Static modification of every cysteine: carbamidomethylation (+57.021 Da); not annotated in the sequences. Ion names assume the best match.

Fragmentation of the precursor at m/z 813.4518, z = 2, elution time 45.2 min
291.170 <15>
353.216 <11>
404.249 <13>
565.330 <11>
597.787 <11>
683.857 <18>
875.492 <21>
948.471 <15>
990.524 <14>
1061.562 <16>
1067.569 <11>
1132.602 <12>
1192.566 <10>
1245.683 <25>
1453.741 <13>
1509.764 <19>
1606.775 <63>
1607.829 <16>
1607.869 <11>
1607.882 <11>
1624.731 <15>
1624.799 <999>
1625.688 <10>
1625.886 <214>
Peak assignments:
| m/z | ion |
|---|---|
| 948.471 | y9 |
| 1061.562 | y10 +L |
| 1132.602 | y11 +A |
| 1245.683 | y12 +I |
| 565.330 | b6 |
| 1625.886 | precursor |
Match: [Gln->pyro-Glu]-QIGVIALDTSGKEVGR
P(correct): 90%
Calculated monoisotopic mass: 1624.8784 Da; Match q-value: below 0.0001; Source protein: T9SS C-terminal target domain-containing protein (D1632_04700, A0A3M7LCL1); Protein's organism: Chryseobacterium nematophagum; Observed mass: 1624.889 Da; Residues the ladder does not order: Q1-V4, D8-R16
Probable co-eluting peptide: NGSFDIDDRISLGSK (2+, m/z 812.40): y3 291.170, y4 404.249, y8 875.492, y9 990.524, y14 1509.764

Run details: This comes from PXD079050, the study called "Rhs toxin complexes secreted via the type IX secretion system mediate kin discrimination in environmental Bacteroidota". The sample is from Chryseobacterium nematophagum. Experimental condition: material: culture supernatant (secreted proteins); genotype: wild type; time: overnight culture; extract: TCA precipitation. The peptides result from digestion with trypsin. The instrument in this experiment was timsTOF HT.